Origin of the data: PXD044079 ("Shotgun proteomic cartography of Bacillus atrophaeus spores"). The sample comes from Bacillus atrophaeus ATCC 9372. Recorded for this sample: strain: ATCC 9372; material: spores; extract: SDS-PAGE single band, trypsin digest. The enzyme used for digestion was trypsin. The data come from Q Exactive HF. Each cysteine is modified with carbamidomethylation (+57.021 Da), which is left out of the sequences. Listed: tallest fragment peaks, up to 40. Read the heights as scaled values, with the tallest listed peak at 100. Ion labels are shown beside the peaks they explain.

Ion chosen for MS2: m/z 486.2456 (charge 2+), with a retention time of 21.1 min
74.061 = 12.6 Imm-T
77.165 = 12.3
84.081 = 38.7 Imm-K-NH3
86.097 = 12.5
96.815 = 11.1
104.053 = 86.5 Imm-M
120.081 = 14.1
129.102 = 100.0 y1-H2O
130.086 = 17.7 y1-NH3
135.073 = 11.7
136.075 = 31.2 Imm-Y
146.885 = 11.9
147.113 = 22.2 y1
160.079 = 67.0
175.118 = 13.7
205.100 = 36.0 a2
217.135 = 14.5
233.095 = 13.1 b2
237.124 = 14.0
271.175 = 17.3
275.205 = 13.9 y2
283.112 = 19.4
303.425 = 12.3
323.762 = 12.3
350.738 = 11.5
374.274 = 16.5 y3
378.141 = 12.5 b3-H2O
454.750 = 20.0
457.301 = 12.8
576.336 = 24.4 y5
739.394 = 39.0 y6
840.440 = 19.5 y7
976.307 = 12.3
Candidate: MTYSDVKK - firm, 99%
Molecular formula: C42H70N10O14S
Calculated monoisotopic mass: 970.4794 Da
Matched intensity: 62%
Backbone bonds with an ion: 6 of 7
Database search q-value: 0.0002
Species: Bacillus atrophaeus
Observed mass: 970.477 Da